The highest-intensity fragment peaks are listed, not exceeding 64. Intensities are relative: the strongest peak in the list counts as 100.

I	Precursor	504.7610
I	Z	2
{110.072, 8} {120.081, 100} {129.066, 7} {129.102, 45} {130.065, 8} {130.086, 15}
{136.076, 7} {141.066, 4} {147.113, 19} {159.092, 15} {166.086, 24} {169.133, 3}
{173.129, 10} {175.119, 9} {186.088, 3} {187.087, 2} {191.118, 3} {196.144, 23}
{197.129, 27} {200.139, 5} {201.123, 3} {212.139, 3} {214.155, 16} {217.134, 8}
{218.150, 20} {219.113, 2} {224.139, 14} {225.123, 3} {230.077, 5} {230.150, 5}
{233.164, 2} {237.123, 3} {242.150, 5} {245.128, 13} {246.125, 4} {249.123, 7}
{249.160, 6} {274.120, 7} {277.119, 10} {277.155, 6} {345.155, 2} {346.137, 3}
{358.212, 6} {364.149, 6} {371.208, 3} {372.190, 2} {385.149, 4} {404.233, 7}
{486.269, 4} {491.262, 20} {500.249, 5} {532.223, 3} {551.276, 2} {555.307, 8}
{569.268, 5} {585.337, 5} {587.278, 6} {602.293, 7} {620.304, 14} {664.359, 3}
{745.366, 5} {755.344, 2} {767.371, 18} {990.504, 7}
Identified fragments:
147.113 → y1
218.150 → y2
404.233 → y3
491.262 → y4
620.304 → y5
767.371 → y6
242.150 → b2
129.102 → y1-H2O
130.086 → y1-NH3
200.139 → y2-H2O
201.123 → y2-NH3
602.293 → y5-H2O
224.139 → b2-H2O
225.123 → b2-NH3
371.208 → b3-H2O
372.190 → b3-NH3
500.249 → b4-H2O
587.278 → b5-H2O
214.155 → a2
246.125 → internal SW-CO
249.123 → internal FE-CO
274.120 → internal SW
277.119 → internal FE
345.155 → internal SWA
346.137 → internal FES-H2O
364.149 → internal FES
120.081 → immonium F
159.092 → immonium W
Likeliest peptide: QLFESWAK
Estimated probability: 99%
Chemical formula: C48H69N11O13
Error: -0.2 ppm
Matched intensity: 61%
Backbone bonds with an ion: 6 of 7
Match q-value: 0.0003
Measured neutral mass: 1007.507 Da
Residues whose order the peaks leave open: Q1-L2

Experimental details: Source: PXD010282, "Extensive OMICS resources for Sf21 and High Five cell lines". Species in the dataset: Spodoptera frugiperda and Trichoplusia ni. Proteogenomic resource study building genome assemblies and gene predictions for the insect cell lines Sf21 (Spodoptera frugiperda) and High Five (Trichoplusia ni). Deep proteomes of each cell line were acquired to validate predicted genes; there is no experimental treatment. Sample details: strain: Sf21; material: cells; extract: tryptic peptides, high pH reversed-phase prefractionated; method: MaxQuant Andromeda peak list, HCD FTMS. The digest was prepared with trypsin. Where isotope peaks gave a fragment's charge, it was converted to its singly charged m/z.